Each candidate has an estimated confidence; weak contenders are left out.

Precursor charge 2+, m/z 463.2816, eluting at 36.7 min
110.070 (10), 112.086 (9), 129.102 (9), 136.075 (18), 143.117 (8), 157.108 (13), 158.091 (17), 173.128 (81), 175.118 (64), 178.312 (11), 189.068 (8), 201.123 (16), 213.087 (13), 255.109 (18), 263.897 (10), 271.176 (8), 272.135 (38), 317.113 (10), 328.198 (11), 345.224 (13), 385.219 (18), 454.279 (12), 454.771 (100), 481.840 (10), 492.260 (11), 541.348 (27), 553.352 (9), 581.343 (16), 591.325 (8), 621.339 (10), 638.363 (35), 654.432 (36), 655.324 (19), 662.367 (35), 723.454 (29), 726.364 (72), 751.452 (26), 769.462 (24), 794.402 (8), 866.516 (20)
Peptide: RDLPVGLR
Est. probability: 0.99
Lower-ranked matches: none in contention
Modified residues: none; Molecular formula: C40H72N14O11; Theoretical neutral mass: 924.5505 Da; Mass error: -2.0 ppm; Share of listed intensity explained: 58%; Bond coverage: 6 of 7; Observed mass: 924.549 Da; Residues whose order the peaks leave open: P4-V5
Fragment ions: 112.086 Imm-R-NH3 | 157.108 y1-H2O | 158.091 y1-NH3 | 175.118 y1 | 255.109 b2-NH3 | 271.176 y5²⁺ | 272.135 b2 | 328.198 y3-NH3 | 345.224 y3 | 385.219 b3 | 454.279 precursor-H2O²⁺ | 454.771 precursor-NH3²⁺ | 541.348 y5 | 581.343 b5 | 621.339 b6-NH3 | 638.363 b6 | 654.432 y6 | 723.454 a7 | 751.452 b7 | 769.462 y7

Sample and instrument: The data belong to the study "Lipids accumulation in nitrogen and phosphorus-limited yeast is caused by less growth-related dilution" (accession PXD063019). Species listed for the study: Yarrowia lipolytica and Rhodotorula toruloides. Conditions of this sample: strain: IFO0880; material: cells; method: label-free data-dependent acquisition, Orbitrap Fusion Lumos. The sample was digested using trypsin. Fragmentation | HCD.